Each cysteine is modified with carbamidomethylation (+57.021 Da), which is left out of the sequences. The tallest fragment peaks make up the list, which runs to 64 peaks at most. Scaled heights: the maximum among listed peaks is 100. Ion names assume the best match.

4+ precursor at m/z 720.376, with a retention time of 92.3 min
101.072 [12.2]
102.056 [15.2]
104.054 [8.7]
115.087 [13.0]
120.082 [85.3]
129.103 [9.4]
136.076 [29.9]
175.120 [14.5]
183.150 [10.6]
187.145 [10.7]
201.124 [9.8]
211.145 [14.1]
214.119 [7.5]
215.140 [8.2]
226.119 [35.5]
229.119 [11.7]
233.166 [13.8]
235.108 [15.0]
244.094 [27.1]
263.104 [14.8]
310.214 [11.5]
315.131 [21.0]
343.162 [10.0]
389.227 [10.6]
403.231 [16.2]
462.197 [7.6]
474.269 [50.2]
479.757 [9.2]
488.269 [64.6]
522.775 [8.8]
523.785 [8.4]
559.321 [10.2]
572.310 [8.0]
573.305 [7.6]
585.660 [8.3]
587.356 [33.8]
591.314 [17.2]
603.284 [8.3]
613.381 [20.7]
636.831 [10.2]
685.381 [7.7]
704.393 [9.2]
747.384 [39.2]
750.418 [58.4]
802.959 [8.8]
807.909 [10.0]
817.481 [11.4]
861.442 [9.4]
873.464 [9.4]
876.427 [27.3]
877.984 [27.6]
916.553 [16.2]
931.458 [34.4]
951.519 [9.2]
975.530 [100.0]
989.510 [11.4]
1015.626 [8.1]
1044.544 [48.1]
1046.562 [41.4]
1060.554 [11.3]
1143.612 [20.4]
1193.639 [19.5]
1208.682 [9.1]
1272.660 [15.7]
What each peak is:
- y1, 175.120
- y3, 403.231
- y4, 474.269
- y5, 587.356
- y6, 750.418
- y8, 975.530
- y8^2+, 488.269
- y9, 1046.562
- y9^2+, 523.785
- y10, 1193.639
- b9, 931.458
- b10, 1044.544
- b10^2+, 522.775
- b11, 1143.612
- b11^2+, 572.310
- b12, 1272.660
- b12^2+, 636.831
- b15^2+, 807.909
- y7-17, 861.442
- y8-17^2+, 479.757
- a2, 101.072
- internal LS, 201.124
- internal VN, 214.119
- internal PQ, 226.119
- internal DL, 229.119
- internal NE, 244.094
- internal NEA, 315.131
- internal EVN, 343.162
- internal NEAF, 462.197
- internal PQYLA, 573.305
- imm(E), 102.056
- imm(M), 104.054
- imm(F), 120.082
- imm(Y), 136.076
Ranking:
#1 AGLSLKDMDLVEVNEAFAPQYLAVER	0.99
Mods: none | Chemical formula: C128H204N32O41S | Intensity explained: 68% | Protein match: 3-ketoacyl-CoA thiolase, mitochondrial (ACAA2, P42765) | Residues: 307-332

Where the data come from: Organism: Homo sapiens. Sample conditions: extract: whole proteome; method: triplex SILAC (light/medium/heavy), basic reversed-phase fractionation, Q Exactive; silac mix: light DMSO, medium lenalidomide 1 uM, heavy lenalidomide 10 uM; fraction: 14. Peptides were produced with trypsin as the protease. Precursor fragmentation: HCD.